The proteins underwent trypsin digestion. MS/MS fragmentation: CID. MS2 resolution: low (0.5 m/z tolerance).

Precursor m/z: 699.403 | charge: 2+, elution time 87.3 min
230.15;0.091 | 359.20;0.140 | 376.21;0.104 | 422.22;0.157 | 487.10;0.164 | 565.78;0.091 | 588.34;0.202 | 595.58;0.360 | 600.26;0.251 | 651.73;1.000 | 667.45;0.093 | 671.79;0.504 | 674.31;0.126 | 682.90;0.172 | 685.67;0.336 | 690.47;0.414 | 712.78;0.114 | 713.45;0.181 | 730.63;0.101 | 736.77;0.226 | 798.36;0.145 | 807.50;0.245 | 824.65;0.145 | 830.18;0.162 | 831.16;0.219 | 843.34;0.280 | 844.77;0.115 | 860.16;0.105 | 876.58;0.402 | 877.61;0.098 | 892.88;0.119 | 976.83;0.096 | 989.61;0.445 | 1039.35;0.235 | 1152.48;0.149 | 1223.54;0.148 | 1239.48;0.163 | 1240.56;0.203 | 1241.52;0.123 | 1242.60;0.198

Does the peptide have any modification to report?
Yes. Reportable: a TMT 6/10/11-plex tag on the N-terminus.

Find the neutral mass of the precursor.
Subtract 1.00728 from the m/z and multiply the result by 2: 1396.791 Da.

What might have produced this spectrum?
(tmt)-EQLLYLYAR
Confidence: 99%

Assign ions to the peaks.
359.20 is b1 | 487.10 is b2 | 600.26 is b3 | 685.67 is y5 | 690.47 is precursor-H2O++ | 713.45 is b4 | 798.36 is y6 | 876.58 is b5 | 877.61 is b5 isotope | 989.61 is b6 | 1039.35 is y8 | 1152.48 is b7 | 1223.54 is b8

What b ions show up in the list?
b1, b2, b3, b4, b5, b6, b7 and b8.

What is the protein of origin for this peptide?
Acyl-CoA-binding domain-containing protein 6 (ACBD6, Q9BR61, Homo sapiens), residues 63 to 71; it is shared, with other genes numbering 1.

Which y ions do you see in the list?
y5, y6 and y8.